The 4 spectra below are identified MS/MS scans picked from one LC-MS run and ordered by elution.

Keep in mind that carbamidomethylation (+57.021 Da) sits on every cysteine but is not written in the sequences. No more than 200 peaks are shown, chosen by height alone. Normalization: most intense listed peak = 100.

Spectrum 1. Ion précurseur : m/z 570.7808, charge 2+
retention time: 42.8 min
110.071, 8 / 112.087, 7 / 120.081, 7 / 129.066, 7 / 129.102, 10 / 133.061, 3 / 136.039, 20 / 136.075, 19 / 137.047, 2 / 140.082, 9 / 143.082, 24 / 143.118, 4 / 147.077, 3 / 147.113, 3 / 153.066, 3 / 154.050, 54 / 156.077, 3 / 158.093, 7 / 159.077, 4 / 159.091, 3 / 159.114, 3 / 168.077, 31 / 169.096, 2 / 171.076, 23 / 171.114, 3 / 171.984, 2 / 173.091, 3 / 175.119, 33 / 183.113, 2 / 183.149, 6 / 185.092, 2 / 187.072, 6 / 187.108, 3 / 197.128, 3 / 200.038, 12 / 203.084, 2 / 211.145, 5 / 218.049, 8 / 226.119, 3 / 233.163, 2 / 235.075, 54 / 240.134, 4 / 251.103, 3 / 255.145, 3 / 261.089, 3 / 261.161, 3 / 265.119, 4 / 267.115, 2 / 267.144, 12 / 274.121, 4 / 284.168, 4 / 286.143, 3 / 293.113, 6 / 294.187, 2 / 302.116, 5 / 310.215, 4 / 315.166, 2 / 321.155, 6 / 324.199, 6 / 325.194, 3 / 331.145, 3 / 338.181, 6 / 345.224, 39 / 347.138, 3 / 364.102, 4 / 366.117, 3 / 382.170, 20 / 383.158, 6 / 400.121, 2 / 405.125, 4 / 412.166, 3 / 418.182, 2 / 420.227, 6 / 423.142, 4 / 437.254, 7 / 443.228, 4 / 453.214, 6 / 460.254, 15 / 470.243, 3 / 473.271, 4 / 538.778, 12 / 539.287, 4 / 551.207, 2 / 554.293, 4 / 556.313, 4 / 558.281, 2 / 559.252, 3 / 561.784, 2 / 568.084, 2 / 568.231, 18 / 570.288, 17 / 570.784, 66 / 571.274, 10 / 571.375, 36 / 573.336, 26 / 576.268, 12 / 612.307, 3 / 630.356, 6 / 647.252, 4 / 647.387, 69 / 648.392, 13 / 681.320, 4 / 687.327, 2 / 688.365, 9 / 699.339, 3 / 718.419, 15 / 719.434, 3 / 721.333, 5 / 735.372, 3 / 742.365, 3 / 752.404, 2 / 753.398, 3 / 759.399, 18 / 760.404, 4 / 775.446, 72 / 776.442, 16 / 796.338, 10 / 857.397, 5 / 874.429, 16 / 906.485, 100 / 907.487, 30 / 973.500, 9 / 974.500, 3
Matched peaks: y8+ 906.485, y7+ 775.446, y5+ 647.387, precursor++ 570.784, b2+ 235.075, y1+ 175.119, y8+ isotope 907.487, b2-CH4SO+ 171.076, imm Y 136.075, y6+ 718.419, y5+ isotope 648.392, precursor-CH4SO++ 538.778, y1-NH3+ 158.093, y3+ 437.254, imm R-NH3 112.087, y5-NH3+ 630.356, y3-NH3+ 420.227, y5++ 324.199, y2+ 338.181, y2-NH3+ 321.155, b3-CH4SO+ 302.116, b4+ 423.142, internal PIV 310.215, b4-H2O+ 405.125, internal GAP 226.119, b3+ 366.117, precursor-H2O++ 561.784
First choice: SM(ox)MGAPIVYR (prob. 0.99)
Matched intensity: 45%
Stretches of unproven order: S1-M2, P6-I7

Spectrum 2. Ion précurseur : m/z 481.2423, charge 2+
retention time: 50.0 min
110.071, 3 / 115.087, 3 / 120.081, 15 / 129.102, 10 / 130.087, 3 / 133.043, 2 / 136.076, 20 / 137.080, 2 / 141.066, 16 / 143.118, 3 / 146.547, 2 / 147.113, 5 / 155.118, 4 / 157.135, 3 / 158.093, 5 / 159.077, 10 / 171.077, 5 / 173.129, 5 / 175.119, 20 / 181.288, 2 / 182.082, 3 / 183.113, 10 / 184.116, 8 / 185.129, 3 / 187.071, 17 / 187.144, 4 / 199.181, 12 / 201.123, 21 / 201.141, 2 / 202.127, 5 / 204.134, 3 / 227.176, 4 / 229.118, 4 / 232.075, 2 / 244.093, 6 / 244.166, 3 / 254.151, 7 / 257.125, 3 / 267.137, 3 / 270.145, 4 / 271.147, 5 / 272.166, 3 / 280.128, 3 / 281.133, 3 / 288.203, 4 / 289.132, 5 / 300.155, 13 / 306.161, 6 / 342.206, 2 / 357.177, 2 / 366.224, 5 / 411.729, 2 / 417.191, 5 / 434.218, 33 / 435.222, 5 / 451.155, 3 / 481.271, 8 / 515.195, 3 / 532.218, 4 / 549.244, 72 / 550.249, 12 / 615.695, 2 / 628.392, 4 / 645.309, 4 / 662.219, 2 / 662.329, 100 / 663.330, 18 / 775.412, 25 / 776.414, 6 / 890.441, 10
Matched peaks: y5+ 662.329, y4+ 549.244, y3+ 434.218, y6+ 775.412, internal DI-CO 201.123, y1+ 175.119, y5+ isotope 663.330, b2+ 187.071, b3+ 300.155, internal IL-CO 199.181, y4+ isotope 550.249, a2+ 159.077, y7+ 890.441, y6+ isotope 776.414, y2+ 306.161, internal DQ 244.093, y3+ isotope 435.222, y2-NH3+ 289.132, y1-NH3+ 158.093, y3-NH3+ 417.191, internal DI-CO isotope 202.127, internal DI 229.118, y4-NH3+ 532.218, internal IL 227.176, y5-NH3+ 645.309, internal LDQ 357.177
First choice: ADILDQMR (prob. 0.99)
Matched intensity: 67%
Stretches of unproven order: none

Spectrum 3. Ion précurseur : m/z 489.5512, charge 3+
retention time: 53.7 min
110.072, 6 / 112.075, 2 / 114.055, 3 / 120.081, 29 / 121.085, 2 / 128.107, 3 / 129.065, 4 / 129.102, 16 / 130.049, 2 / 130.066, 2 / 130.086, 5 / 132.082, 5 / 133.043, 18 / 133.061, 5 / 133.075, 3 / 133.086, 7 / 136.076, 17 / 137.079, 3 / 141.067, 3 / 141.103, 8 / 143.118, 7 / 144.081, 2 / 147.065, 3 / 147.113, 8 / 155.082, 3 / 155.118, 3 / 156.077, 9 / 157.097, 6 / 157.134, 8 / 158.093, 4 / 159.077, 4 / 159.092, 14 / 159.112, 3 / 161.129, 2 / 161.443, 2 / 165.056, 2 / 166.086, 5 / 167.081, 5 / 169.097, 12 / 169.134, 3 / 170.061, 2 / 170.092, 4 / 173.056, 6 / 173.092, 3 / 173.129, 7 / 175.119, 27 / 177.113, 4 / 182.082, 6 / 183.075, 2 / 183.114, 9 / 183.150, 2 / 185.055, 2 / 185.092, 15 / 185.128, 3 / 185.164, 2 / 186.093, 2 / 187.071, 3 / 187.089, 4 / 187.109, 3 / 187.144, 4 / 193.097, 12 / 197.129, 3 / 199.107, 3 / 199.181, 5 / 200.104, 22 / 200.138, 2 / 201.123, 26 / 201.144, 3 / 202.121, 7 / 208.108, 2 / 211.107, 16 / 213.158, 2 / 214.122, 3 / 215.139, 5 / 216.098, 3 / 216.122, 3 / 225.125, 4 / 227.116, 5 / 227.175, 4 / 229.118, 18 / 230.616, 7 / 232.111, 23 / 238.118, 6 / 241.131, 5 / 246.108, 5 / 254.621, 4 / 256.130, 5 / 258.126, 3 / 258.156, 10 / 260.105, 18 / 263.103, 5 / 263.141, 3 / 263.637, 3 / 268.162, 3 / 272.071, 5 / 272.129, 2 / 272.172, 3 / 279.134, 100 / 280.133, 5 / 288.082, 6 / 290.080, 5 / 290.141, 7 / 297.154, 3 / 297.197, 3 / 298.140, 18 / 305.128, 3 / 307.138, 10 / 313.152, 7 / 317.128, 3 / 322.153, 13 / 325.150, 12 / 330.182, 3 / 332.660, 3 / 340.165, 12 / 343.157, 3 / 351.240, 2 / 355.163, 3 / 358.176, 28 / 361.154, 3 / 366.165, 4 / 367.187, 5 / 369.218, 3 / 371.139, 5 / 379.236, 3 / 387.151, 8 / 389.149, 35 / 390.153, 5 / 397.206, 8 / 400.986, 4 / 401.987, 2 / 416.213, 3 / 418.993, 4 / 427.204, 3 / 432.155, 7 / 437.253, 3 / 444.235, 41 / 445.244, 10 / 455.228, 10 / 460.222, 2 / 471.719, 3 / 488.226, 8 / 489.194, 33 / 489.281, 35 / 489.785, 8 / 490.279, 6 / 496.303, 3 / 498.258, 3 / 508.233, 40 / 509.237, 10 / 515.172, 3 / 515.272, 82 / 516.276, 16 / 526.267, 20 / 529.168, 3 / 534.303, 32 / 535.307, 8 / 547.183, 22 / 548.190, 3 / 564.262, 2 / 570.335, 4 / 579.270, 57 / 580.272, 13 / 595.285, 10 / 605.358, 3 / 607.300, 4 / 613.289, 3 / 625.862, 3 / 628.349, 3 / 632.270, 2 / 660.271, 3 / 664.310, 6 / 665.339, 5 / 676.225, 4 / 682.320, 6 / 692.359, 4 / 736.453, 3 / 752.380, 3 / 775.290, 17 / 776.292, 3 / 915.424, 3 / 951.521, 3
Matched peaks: y4-CH4SO+ 515.272, y4+ 579.270, y3-CH4SO+ 444.235, y3+ 508.233, b3+ 389.149, y1+ 175.119, a2+ 201.123, b2+ 229.118, imm C(cam) 133.043, b7+ 775.290, y4-CH4SO+ isotope 516.276, b2-H2O+ 211.107, imm W 159.092, y4+ isotope 580.272, y2+ 322.153, y2-CH4SO+ 258.156, y3+ isotope 509.237, internal VGDD 387.151, internal CVGD 432.155, y4++ 290.141, internal GDD 288.082, b3-H2O+ 371.139, y3-NH3++ 246.108, b3+ isotope 390.153, y3++ 254.621, y5+ 692.359, y1-NH3+ 158.093, a3+ 361.154, b7+ isotope 776.292, internal CVG 317.128, b6+ 660.271, y2-NH3+ 305.128, a6+ 632.270
First choice: VECVGDDIAWM(ox)R (prob. 0.99)
Matched intensity: 34%
Stretches of unproven order: V1-E2, V4-D6

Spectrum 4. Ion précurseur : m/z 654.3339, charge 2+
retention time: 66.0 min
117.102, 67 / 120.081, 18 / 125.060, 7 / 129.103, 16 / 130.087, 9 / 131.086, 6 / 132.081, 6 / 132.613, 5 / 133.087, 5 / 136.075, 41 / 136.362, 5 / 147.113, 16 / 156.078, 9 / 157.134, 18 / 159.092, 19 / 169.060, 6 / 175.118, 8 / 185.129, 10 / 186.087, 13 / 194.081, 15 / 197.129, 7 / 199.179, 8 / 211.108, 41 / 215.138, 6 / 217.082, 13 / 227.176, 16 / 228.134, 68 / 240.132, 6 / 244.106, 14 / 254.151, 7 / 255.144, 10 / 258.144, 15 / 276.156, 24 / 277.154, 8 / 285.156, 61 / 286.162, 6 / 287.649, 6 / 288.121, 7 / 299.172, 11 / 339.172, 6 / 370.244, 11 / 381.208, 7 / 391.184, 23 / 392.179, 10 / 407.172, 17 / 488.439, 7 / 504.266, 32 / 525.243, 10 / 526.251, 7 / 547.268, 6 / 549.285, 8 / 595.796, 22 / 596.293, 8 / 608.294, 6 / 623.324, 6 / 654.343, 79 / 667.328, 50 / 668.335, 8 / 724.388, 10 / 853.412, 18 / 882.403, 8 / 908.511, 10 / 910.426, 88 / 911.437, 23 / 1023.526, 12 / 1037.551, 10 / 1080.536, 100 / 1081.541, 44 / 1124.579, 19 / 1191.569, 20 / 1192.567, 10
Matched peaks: y9+ 1080.536, y7+ 910.426, b2+ 228.134, b3+ 285.156, y5+ 667.328, y9+ isotope 1081.541, imm Y 136.075, b2-NH3+ 211.108, y4+ 504.266, y2+ 276.156, y3+ 391.184, y7+ isotope 911.437, y10-H2O++ 595.796, y10-NH3+ 1191.569, imm W 159.092, y6+ 853.412, internal GWY 407.172, y1-H2O+ 129.103, y1+ 147.113, y2-H2O+ 258.144, internal GW 244.106, internal QG 186.087, y8+ 1023.526, internal QGI 299.172, internal YLD 392.179, y10-NH3+ isotope 1192.567, y1-NH3+ 130.087, y10-H2O++ isotope 596.293, y5+ isotope 668.335, internal YL 277.154, b4-NH3+ 381.208, b6-H2O+ 623.324, b3+ isotope 286.162
First choice: VQGIGWYLDEK (prob. 0.99)
Matched intensity: 65%
Stretches of unproven order: V1-Q2

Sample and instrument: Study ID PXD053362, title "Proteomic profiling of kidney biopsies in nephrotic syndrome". The sample material stems from Homo sapiens. The sample: material: laser-microdissected kidney biopsy tissue (FFPE); clinical group: idiopathic nephrotic syndrome. For digestion, trypsin was used. MS instrument: Orbitrap Exploris 480 | fragmentation: HCD.